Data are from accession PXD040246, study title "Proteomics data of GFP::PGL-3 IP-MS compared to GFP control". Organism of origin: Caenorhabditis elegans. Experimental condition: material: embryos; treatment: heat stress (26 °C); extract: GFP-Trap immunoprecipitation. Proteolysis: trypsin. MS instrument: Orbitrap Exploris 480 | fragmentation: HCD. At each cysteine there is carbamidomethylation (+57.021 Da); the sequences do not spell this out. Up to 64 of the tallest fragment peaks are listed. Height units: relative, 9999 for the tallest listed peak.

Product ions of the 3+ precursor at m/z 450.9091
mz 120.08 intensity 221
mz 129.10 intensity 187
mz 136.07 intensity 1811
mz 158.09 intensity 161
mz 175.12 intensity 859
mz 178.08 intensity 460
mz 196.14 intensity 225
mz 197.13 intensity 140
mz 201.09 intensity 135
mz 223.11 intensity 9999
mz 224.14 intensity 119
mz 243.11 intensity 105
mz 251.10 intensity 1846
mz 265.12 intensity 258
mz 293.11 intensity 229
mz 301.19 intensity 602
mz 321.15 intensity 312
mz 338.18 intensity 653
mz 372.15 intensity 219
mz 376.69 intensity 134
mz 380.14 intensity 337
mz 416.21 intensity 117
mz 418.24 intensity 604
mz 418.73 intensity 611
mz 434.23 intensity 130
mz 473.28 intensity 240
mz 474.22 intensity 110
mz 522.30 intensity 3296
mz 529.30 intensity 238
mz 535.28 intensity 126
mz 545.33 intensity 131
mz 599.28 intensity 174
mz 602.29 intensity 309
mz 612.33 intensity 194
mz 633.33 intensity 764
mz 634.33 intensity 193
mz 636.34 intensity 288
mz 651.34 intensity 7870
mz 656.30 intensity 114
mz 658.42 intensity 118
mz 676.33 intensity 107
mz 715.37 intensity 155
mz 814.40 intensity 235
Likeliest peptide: RTSEQLYNAIR, probability 90%
Chemical formula: C57H95N19O19; Calculated mass: 1349.7052 Da; Precursor mass error: +0.2 ppm; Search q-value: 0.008; Source protein: ANK_REP_REGION domain-containing protein (CELE_F26F4.12, Q95QI6)
Peak annotations:
| m/z | ion |
|---|---|
| 175.12 | y1 |
| 473.28 | y4 |
| 636.34 | y5 |
| 474.22 | b4 |
| 602.29 | b5 |
| 715.37 | b6 |
| 158.09 | y1-NH3 |
| 136.07 | imm. Y |